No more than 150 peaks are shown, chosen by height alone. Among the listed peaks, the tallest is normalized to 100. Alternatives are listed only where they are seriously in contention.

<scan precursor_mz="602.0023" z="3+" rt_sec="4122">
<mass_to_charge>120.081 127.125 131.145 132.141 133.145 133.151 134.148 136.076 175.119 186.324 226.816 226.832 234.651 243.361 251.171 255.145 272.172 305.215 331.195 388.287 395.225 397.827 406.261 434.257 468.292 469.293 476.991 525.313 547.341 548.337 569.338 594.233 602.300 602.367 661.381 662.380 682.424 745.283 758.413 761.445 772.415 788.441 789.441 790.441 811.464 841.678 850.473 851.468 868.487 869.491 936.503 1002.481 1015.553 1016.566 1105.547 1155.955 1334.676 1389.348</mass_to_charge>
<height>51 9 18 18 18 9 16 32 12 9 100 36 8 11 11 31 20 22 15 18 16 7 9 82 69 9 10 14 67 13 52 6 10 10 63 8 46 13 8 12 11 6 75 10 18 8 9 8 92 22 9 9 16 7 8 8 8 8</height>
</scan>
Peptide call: (+304.21)-EINQFGEITPVPR, probability 99%
Error: -0.0 ppm | Bond coverage: 11 of 12 | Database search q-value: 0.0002 | Residues whose order the peaks leave open: P10-V11
Annotation: 120.081 [immonium F] | 127.125 [tag reporter] | 131.145 [tag reporter] | 132.141 [tag reporter] | 133.145 [tag reporter] | 133.151 [tag reporter] | 134.148 [tag reporter] | 175.119 [y1] | 234.651 [y4^2+] | 255.145 [y2-NH3] | 272.172 [y2] | 305.215 [tag ion] | 395.225 [internal-TPVP] | 406.261 [a1] | 434.257 [b1] | 468.292 [y4] | 469.293 [y4 isotope] | 547.341 [b2] | 569.338 [y5] | 661.381 [b3] | 662.380 [b3 isotope] | 682.424 [y6] | 761.445 [a4] | 772.415 [b4-NH3] | 789.441 [b4] | 790.441 [b4 isotope] | 811.464 [y7] | 850.473 [y8-H2O] | 868.487 [y8] | 869.491 [y8 isotope] | 936.503 [b5] | 1015.553 [y9] | 1105.547 [b7-NH3]

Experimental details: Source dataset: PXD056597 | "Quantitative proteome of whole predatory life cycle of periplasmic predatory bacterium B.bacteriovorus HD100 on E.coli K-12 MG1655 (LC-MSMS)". Source organism: Bdellovibrio bacteriovorus HD100. Recorded for this sample: strain: HD100 and K-12 MG1655; material: cell pellet; genotype: wild type; medium: Ca/HEPES buffer. The peptides result from digestion with trypsin. The data come from Orbitrap Fusion Lumos.